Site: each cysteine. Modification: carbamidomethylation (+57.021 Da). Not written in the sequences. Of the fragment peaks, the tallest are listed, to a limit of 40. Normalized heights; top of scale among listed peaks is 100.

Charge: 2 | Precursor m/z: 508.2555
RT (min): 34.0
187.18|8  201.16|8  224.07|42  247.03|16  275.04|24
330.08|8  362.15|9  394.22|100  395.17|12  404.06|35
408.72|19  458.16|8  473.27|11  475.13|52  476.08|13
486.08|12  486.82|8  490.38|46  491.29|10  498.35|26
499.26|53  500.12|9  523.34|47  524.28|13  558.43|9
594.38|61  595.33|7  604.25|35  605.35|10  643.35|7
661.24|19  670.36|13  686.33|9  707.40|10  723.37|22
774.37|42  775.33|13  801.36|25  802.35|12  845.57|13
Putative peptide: EYEAEGIAK[Label:13C(6)] [near certain, 99%]
Elemental formula: C38[13C]6H68N10O17
Monoisotopic mass: 1014.4965 Da
Mass error: -0.1 ppm
Bond coverage: 5 of 8
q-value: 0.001
Protein match: Methylcrotonoyl-CoA carboxylase beta chain, mitochondrial (MCCC2, Q9HCC0)
Species: Homo sapiens
Neutral mass: 1014.496 Da
Peak assignments: y4 at 394.22 | y6 at 594.38 | precursor-H2O²⁺ at 499.26 | b4-H2O at 475.13 | y5 at 523.34 | y2 at 224.07 | b7-H2O at 774.37 | b5-H2O at 604.25 | b3-H2O at 404.06 | b2-H2O at 275.04 | y7 at 723.37 | b6-H2O at 661.24 | y5 isotope at 524.28 | b7-H2O isotope at 775.33 | b4-H2O isotope at 476.08 | y4 isotope at 395.17 | b5-H2O isotope at 605.35 | y7²⁺ at 362.15 | y6 isotope at 595.33

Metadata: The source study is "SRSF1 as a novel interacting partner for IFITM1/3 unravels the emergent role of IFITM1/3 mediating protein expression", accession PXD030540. The origin of the sample is Homo sapiens. Streptavidin pull-down of SBP-IFITM1 or empty SBP vector from SILAC-labelled SiHa cells; light and heavy eluates mixed; FASP trypsin digestion; C18 desalting; nano-LC C18 (50 cm) Orbitrap Elite Top20 DDA. Conditions of this sample: strain: SiHa; material: cell lysate streptavidin pull-down eluate; time: 48 h after transfection; extract: streptavidin affinity purification; silac mix: SBP-IFITM1 pull-down vs SBP-empty vector pull-down. Peptides were produced with trypsin as the protease. MS/MS on LTQ Orbitrap Elite, fragmentation by CID. MS2 resolution: low (0.5 m/z tolerance).